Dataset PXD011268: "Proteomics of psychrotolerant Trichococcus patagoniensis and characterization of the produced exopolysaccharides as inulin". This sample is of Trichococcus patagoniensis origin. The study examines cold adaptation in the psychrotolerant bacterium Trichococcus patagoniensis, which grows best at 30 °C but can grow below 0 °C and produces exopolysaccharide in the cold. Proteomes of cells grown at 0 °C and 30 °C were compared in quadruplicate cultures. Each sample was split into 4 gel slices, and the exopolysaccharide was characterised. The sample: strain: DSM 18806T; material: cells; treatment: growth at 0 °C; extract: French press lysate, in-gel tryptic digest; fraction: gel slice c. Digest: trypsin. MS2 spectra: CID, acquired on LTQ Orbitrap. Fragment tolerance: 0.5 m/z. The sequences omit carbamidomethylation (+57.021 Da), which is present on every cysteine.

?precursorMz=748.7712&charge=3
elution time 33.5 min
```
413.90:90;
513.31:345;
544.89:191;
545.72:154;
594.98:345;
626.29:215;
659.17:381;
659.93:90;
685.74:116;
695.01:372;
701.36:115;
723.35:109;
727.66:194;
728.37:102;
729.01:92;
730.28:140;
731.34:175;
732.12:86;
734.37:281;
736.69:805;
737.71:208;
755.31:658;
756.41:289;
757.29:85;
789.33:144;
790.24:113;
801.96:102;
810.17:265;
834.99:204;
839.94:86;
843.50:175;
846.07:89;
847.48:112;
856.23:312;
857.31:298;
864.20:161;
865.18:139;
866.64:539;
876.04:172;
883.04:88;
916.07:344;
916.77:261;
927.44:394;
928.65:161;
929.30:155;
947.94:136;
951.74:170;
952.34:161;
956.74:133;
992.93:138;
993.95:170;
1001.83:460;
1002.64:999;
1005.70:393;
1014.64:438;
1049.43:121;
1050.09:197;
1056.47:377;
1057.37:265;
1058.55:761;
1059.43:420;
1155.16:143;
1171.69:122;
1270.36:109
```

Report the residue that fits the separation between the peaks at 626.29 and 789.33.
The distance between the peaks is 163.04, which fits the residue mass of tyrosine (Y), 163.06.

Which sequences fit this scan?
KLTAVIYGKDVEATPVLLDAK (confidence 0.99)

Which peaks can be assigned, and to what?
513.31 b5, 594.98 b11++, 626.29 b6, 659.17 b12++, 685.74 b13-H2O++, 695.01 b13++, 728.37 y14++, 755.31 y7, 756.41 y7 M+1, 789.33 b7, 810.17 y15++, 843.50 b16++, 856.23 y8, 866.64 y16++, 916.07 y17++, 927.44 y9, 951.74 y18++, 956.74 b18++, 1001.83 y19++, 1049.43 b20++ or y20-H2O++, 1056.47 y10, 1057.37 y10 M+1, 1058.55 y20++